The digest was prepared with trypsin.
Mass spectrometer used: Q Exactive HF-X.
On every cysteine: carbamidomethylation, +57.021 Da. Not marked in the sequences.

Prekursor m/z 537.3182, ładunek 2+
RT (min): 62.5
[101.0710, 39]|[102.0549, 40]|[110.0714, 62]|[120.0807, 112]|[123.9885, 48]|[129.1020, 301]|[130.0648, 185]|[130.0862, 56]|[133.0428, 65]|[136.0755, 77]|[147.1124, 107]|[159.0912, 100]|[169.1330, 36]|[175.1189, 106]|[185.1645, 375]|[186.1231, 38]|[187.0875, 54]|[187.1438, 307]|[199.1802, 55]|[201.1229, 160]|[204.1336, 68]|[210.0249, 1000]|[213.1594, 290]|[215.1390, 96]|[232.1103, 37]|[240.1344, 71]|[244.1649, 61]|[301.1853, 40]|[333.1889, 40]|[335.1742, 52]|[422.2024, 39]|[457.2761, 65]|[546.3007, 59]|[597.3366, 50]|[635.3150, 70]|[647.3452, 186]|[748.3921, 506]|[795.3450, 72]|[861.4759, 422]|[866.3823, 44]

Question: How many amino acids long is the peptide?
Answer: 10 residues long.

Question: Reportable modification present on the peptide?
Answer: Negative.

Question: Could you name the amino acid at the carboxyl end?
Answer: That is arginine (R).

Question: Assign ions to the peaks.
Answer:
| m/z | ion |
|---|---|
| 175.12 | y1 |
| 333.19 | y3 |
| 546.30 | y5 |
| 647.35 | y6 |
| 748.39 | y7 |
| 861.48 | y8 |
| 213.16 | b2 |
| 185.16 | a2 |

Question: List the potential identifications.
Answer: VLITTNVSAR
Confidence: 0.99
Close rivals: none

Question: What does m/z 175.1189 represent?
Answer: Identity of m/z 175.1189: y1 - the last residue (R), charge 1+.